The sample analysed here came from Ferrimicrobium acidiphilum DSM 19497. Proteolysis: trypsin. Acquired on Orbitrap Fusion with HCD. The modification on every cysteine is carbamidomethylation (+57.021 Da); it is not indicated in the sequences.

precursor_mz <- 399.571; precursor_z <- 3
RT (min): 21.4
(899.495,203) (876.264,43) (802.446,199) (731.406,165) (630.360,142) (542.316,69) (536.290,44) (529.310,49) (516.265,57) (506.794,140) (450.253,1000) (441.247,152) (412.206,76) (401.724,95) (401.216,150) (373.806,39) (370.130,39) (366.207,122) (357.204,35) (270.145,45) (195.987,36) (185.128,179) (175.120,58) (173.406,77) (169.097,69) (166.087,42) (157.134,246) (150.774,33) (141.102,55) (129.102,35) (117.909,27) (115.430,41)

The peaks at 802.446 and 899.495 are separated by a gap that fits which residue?
The spacing comes out at 97.049. That corresponds to proline (P), residue mass 97.053.

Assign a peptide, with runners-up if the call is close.
IALPATTKPER - 0.99

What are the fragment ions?
y1 175.120 | y3 401.216 | y4 529.310 | y5 630.360 | y6 731.406 | y6++ 366.207 | y7 802.446 | y7++ 401.724 | y8 899.495 | y8++ 450.253 | y9++ 506.794 | y10++ 542.316 | b2 185.128 | y6-H2O++ 357.204 | y8-H2O++ 441.247 | a2 157.134 | internal PA-CO 141.102 | internal PA 169.097 | internal PAT 270.145

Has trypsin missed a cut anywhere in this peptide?
No site was missed.

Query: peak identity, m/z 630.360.
m/z 630.360 represents y5, namely the last 5 residues (TKPER), charge 1+.

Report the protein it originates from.
Type I restriction enzyme EcoKI subunit R (FEAC_19760, A0A0D8FT05), residues 263 to 273 (other genes whose proteins hold it: 1).

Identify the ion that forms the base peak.
The ion observed at m/z 450.253 is y8++. It represents the last 8 residues (PATTKPER), charge 2+.